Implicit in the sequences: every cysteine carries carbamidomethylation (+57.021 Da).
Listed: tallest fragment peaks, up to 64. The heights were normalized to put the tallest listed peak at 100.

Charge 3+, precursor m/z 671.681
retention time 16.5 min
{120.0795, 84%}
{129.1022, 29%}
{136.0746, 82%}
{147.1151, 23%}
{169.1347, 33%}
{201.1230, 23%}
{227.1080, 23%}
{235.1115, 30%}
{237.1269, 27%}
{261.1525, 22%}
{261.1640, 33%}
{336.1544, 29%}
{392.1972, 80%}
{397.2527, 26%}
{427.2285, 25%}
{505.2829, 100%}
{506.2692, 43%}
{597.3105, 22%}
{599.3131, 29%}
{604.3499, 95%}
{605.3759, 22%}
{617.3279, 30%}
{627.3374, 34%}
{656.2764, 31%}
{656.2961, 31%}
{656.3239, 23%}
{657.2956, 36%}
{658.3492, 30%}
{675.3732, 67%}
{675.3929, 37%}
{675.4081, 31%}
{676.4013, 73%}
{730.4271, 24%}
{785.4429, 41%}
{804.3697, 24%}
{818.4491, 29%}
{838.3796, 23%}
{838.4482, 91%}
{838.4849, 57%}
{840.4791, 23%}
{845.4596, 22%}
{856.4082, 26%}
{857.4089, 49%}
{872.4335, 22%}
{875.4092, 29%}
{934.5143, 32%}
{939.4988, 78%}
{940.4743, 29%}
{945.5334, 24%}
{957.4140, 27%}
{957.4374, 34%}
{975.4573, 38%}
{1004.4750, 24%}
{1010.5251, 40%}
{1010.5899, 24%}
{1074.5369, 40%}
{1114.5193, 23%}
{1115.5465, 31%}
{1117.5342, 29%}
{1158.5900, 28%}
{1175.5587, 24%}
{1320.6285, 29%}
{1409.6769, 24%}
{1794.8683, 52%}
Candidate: ISPVTENDFATYAVIMNK - 90%
PTMs: none
Formula: C90H141N21O29S
Matched intensity: 44%
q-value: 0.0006
Residues the ladder does not order: I1-S2, P3-E6, N7-D8
Marked peaks:
120.0795 Imm-F
129.1022 y1-H2O
136.0746 Imm-Y
147.1151 y1
201.1230 b2
261.1525 y2
336.1544 internal ATY
392.1972 y3
505.2829 y4
604.3499 y5
627.3374 b6
658.3492 y6-NH3
675.3929 y6
838.3796 b8-H2O
838.4482 y7
856.4082 b8
939.4988 y8
1010.5251 y9
1175.5587 b11
1320.6285 b12-H2O
1409.6769 b13
1794.8683 y16-H2O

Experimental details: The sample was sourced from Strongyloides stercoralis. Recorded for this sample: material: infective third-stage larvae (iL3); time: 3 days agar plate culture; extract: RapiGest SF in TEAB lysate, tryptic digest. The proteins had been digested by trypsin. Spectrometer: TripleTOF 5600.